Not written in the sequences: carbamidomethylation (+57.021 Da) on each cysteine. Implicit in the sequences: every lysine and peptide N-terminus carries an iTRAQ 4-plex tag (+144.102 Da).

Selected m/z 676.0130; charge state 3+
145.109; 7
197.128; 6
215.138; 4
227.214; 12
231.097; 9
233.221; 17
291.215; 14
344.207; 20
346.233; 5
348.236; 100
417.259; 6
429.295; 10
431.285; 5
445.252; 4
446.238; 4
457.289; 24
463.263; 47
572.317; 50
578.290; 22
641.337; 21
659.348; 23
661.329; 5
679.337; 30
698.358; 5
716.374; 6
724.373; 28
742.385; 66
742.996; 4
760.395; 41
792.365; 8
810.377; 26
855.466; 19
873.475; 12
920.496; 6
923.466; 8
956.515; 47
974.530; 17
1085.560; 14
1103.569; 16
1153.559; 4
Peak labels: 291.215 [y1 +K] | 348.236 [y2 +G] | 463.263 [y3 +N[Deamidated]] | 578.290 [y4 +D] | 679.337 [y5 +T] | 810.377 [y6 +M] | 923.466 [y7 +I] | 1153.559 [y9 +TE] | 344.207 [b3 +AAG] | 457.289 [b4 +I] | 572.317 [b5 +D] | 659.348 [b6 +S] | 760.395 [b7 +T] | 873.475 [b8 +I] | 974.530 [b9 +T] | 1103.569 [b10 +E] | 445.252 [y3-H2O] | 446.238 [y3-NH3] | 661.329 [y5-H2O] | 792.365 [y6-H2O] | 641.337 [b6-H2O] | 742.385 [b7-H2O] | 855.466 [b8-H2O] | 956.515 [b9-H2O] | 1085.560 [b10-H2O] | 429.295 [a4] | 197.128 [int(TI-H2O)] | 215.138 [int(TI)] | 231.097 [int(TE)] | 145.109 [whole tag]
Leading candidate: AAGIDSTITEIMTDN[Deamidated]GK (99%)
Mods: deamidation on N15 | Precursor error: -0.4 ppm | Cleavages seen: 14 of 16 | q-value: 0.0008 | Neutral mass: 2025.017 Da

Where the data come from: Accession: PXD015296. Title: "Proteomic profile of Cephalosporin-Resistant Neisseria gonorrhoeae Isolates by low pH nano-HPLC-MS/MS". The sample was taken from Neisseria gonorrhoeae. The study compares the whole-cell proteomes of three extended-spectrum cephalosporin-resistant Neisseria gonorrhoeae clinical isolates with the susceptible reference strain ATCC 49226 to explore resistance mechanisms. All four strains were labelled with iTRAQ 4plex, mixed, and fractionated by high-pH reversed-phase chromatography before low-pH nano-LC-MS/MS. The sample: material: cells; medium: GC agar; time: 20 h growth; extract: whole-cell lysate, tryptic peptides; itraq channels: reference strain ATCC 49226 (114) and three cephalosporin-resistant clinical isolates (115, 116, 117). Protein digestion was performed with trypsin. Spectrometer: Q Exactive.